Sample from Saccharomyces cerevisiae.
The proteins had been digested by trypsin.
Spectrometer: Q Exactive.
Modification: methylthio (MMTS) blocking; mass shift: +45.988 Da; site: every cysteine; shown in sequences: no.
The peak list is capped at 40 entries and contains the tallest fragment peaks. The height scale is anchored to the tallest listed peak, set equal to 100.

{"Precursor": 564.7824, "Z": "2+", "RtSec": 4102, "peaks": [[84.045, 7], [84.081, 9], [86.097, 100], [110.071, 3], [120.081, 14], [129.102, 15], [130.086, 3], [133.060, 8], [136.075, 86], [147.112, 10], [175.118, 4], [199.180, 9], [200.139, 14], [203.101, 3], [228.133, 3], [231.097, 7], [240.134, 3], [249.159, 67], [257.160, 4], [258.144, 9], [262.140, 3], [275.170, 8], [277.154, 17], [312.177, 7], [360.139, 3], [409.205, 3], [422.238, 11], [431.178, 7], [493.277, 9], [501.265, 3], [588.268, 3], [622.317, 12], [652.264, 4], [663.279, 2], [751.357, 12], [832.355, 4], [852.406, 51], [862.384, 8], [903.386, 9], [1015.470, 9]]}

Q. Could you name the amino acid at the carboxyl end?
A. Lysine, K.

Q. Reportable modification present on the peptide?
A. None to report.

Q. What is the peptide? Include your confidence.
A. LYTEEAFQK
Certainty: 99%
Close rivals: none

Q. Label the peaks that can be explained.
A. 84.045 -> E-H2O immonium | 84.081 -> K-NH3 immonium | 86.097 -> L/I immonium | 120.081 -> F immonium | 129.102 -> y1-H2O | 130.086 -> y1-NH3 | 136.075 -> Y immonium | 147.112 -> y1 | 203.101 -> int. TE-CO | 231.097 -> int. TE | 249.159 -> a2 | 257.160 -> y2-H2O | 258.144 -> y2-NH3 | 275.170 -> y2 | 277.154 -> b2 | 360.139 -> int. TEE | 422.238 -> y3 | 431.178 -> int. TEEA | 493.277 -> y4 | 622.317 -> y5 | 751.357 -> y6 | 852.406 -> y7 | 1015.470 -> y8

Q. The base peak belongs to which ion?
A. The ion observed at m/z 86.097 is L/I immonium. It represents the immonium ion of leucine or isoleucine.